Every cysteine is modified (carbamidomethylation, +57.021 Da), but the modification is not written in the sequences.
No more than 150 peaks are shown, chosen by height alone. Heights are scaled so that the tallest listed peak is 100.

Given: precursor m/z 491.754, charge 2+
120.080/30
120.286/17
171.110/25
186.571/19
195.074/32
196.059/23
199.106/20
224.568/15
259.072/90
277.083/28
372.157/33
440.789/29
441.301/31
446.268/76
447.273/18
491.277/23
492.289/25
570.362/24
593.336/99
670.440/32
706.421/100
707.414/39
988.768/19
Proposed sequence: EM[Oxidation]LFSALR (probable)
Modifications: oxidation on M2
Explained intensity: 56%
Cleavages seen: 3 of 7
Order not shown by the fragments: E1-M2, S5-R8
Peak labels:
446.268	y4
593.336	y5
706.421	y6
277.083	b2
259.072	b2-H2O
372.157	b3-H2O
120.080	immonium F
447.273	y4 isotope

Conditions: The digest was prepared with trypsin. MS/MS on Orbitrap Exploris 480, fragmentation by HCD.